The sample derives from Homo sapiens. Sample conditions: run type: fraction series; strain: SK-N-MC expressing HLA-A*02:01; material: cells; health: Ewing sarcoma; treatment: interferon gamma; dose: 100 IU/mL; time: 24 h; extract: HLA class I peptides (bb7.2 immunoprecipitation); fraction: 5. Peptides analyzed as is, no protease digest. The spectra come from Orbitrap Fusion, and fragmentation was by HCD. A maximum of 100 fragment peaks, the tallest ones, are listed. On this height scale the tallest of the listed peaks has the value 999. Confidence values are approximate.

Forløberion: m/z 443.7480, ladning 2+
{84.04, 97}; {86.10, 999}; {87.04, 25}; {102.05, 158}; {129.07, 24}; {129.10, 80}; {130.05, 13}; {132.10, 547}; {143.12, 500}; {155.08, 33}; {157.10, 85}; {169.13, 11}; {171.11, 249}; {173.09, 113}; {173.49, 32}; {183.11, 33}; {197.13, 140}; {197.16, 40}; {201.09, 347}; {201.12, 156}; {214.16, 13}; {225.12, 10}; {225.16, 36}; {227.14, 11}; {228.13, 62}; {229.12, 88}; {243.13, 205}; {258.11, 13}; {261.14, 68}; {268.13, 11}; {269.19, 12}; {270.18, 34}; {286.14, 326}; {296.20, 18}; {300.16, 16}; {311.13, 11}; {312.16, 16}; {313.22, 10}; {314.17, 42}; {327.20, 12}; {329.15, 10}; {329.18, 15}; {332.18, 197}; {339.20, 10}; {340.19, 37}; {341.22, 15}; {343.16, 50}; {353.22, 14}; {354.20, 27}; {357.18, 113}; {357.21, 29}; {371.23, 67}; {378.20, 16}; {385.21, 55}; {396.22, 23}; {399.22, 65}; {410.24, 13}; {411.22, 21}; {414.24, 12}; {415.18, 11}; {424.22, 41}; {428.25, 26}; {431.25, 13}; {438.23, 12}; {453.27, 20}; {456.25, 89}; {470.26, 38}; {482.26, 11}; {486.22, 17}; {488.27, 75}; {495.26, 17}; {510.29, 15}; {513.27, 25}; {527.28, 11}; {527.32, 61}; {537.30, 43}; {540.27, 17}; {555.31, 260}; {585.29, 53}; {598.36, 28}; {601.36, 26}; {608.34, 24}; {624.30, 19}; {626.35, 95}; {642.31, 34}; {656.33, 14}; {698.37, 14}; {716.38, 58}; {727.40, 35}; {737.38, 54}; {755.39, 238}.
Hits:
  GLDIGVAEI (0.99)
Modified residues: none; Molecular formula: C39H67N9O14; Backbone bonds with an ion: 7 of 8; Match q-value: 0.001; Observed mass: 885.481 Da
Labelled peaks: y1 132.10; y2 261.14; y3 332.18; y4 431.25; y5 488.27; y6 601.36; y7 716.38; b2 171.11; b3 286.14; b4 399.22; b5 456.25; b6 555.31; b7 626.35; b8 755.39; y2-H2O 243.13; y3-H2O 314.17; y5-H2O 470.26; y7-H2O 698.37; b3-H2O 268.13; b5-H2O 438.23; b6-H2O 537.30; b7-H2O 608.34; b8-H2O 737.38; a2 143.12; a4 371.23; a5 428.25; a6 527.32; a7 598.36; a8 727.40; GV-CO internal 129.10; GV internal 157.10; AE-CO internal 173.09; AE internal 201.09; LD-CO internal 201.12; GVA internal 228.13; LD internal 229.12; IGV internal 270.18; VAE internal 300.16; IGVA internal 341.22; GVAE internal 357.18; DIGV internal 385.21; imm(E-H2O) 84.04; imm(L/I) 86.10; imm(E) 102.05